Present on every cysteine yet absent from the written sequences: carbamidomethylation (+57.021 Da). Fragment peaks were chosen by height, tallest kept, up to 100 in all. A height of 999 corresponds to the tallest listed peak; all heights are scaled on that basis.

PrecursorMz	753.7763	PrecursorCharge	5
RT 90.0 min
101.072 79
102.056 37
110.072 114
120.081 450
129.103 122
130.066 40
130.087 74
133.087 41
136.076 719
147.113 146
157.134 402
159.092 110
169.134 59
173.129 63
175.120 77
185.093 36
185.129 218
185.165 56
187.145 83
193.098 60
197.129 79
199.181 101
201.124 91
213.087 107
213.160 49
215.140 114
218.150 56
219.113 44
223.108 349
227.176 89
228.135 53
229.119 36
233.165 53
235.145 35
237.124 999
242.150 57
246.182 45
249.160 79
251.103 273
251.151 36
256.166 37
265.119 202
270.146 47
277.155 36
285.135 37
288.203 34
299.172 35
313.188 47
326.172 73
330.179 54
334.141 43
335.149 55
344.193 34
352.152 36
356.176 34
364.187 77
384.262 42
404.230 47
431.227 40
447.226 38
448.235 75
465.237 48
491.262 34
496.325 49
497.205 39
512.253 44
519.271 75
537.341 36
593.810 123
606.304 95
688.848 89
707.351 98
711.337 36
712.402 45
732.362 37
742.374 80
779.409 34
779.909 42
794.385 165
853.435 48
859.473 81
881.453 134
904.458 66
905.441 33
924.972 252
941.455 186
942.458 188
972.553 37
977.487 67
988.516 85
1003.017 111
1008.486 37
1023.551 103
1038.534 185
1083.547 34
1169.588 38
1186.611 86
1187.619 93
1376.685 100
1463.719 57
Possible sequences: {"TYSYLTPDLWK[+114.0429]ETVFTK[+114.0429]SPYQEFTDHLVK": "30%"}
Neutral mass: 3763.845 Da
Ions assigned: 101.072 [Q immonium], 102.056 [E immonium], 110.072 [H immonium], 120.081 [F immonium], 129.103 [y1-H2O], 130.087 [y1-NH3], 136.076 [Y immonium], 147.113 [y1], 159.092 [W immonium], 237.124 [a2], 246.182 [y2], 265.119 [b2], 326.172 [internal PDL], 330.179 [y8+++], 334.141 [b3-H2O], 352.152 [b3], 364.187 [internal SYL], 431.227 [internal TK[+114.0429]S], 465.237 [internal SYLT], 491.262 [internal FTK[+114.0429]], 496.325 [y4], 497.205 [b4-H2O], 512.253 [internal PDLW], 688.848 [y11++], 711.337 [b6-H2O], 712.402 [y6], 732.362 [y12++], 853.435 [y13++], 859.473 [y7], 904.458 [y20+++], 977.487 [y15++], 988.516 [y8], 1376.685 [y11], 1463.719 [y12]

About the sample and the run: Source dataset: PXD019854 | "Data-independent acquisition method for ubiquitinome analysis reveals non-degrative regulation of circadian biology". This sample is of Homo sapiens origin. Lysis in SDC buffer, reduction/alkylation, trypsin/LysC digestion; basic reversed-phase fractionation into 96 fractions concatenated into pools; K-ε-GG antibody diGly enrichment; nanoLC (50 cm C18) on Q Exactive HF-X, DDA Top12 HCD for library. Experimental condition: strain: U2OS; material: cells; treatment: MG132 (proteasome inhibitor); dose: 10 µM; time: 4 h; medium: DMEM with 10% fetal bovine serum; extract: diGly (K-ε-GG) antibody enrichment; fraction: pool P1. Digest: trypsin. Which fragmentation method? HCD.